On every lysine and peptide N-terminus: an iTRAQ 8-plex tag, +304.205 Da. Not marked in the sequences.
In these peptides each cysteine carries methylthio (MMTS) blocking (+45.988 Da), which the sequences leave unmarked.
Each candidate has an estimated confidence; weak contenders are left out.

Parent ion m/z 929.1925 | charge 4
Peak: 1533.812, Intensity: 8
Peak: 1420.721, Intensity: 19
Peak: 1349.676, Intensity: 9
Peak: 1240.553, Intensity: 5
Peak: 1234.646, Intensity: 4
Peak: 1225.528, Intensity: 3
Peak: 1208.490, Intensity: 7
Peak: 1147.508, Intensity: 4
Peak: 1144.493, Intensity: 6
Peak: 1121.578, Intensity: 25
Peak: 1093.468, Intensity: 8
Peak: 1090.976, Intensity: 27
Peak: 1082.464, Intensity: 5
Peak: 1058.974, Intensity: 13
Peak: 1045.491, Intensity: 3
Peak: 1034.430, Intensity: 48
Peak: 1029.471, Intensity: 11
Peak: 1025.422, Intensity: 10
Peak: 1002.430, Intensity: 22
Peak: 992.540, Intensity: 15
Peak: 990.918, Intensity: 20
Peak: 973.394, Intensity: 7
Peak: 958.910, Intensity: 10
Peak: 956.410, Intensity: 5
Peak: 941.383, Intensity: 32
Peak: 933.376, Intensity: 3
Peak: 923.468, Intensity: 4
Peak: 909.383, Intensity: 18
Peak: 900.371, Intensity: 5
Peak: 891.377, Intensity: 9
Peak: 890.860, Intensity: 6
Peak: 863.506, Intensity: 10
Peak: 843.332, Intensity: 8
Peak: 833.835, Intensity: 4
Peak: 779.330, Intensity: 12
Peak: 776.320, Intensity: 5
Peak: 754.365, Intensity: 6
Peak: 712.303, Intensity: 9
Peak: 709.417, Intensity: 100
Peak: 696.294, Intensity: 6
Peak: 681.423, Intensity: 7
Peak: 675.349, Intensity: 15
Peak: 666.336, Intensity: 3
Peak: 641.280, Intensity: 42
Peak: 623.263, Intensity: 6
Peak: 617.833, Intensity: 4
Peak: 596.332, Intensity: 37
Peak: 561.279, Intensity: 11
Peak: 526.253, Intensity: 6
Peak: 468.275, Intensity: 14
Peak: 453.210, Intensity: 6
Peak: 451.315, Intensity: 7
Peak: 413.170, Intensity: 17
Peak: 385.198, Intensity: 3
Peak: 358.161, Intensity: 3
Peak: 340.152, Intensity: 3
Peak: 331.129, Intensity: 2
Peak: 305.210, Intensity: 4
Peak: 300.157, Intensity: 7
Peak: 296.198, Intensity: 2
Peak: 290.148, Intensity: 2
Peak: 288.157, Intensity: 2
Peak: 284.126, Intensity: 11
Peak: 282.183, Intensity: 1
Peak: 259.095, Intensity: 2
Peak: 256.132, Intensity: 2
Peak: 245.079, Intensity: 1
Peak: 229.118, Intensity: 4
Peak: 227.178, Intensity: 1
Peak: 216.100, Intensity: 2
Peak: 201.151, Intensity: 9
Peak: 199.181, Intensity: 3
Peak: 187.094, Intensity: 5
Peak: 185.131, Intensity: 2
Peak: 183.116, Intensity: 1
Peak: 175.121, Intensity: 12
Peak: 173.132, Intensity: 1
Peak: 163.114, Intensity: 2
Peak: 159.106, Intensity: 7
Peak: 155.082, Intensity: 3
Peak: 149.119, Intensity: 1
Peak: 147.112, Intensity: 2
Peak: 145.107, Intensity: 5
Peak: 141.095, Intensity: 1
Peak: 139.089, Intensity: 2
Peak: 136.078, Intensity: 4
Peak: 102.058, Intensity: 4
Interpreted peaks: 175.12 = y1+, 290.15 = y2+, 453.21 = y3+, 696.29 = y5+, 843.33 = y6+, 956.41 = y7+, 1093.47 = y8+, 1208.49 = y9+, 776.32 = y12++, 833.84 = y13++, 890.86 = y14++, 941.38 = y15++, 990.92 = y16++, 1034.43 = y17++, 1090.98 = y18++, 1147.51 = y19++, 1240.55 = y21++, 1002.43 = y26+++, 468.28 = b1+, 596.33 = b2+, 709.42 = b3+, 863.51 = b5+, 992.54 = b6+, 1121.58 = b7+, 1234.65 = b8+, 1349.68 = b9+, 1420.72 = b10+, 1533.81 = b11+, 779.33 = y6-CH4SO+, 413.17 = y6-H2O++, 1029.47 = y8-CH4SO+, 1144.49 = y9-CH4SO+, 909.38 = y15-CH4SO++, 958.91 = y16-CH4SO++, 1025.42 = y17-H2O++, 1058.97 = y18-CH4SO++, 1082.46 = y18-NH3++, 681.42 = a3+, 155.08 = internal-PG, 229.12 = internal-LD, 284.13 = internal-PGE, 288.16 = internal-SVT, 300.16 = internal-LDA, 340.15 = internal-ELD-H2O, 358.16 = internal-ELD, 526.25 = internal-PGEEL, 641.28 = internal-PGEELD, 136.08 = immonium Y, 305.21 = whole tag
Peptide candidates:
1. YQLPGEELDALISVTNDDDLDHLM(+15.99)NEYDR, probability 0.99
Modifications: oxidation on M24 | Elemental formula: C152[13C]7H245N40[15N]O59S | Explained intensity: 81% | Bond coverage: 24 of 28 | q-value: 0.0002 | Measured neutral mass: 3712.741 Da

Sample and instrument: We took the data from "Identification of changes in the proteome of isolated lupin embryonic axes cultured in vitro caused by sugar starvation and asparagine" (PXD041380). Species in the dataset: Lupinus albus and Lupinus mutabilis. Sample details: material: embryonic axes; time: 96 h in vitro culture; medium: Heller medium. Digest: trypsin. What were the spectra measured on? Q Exactive.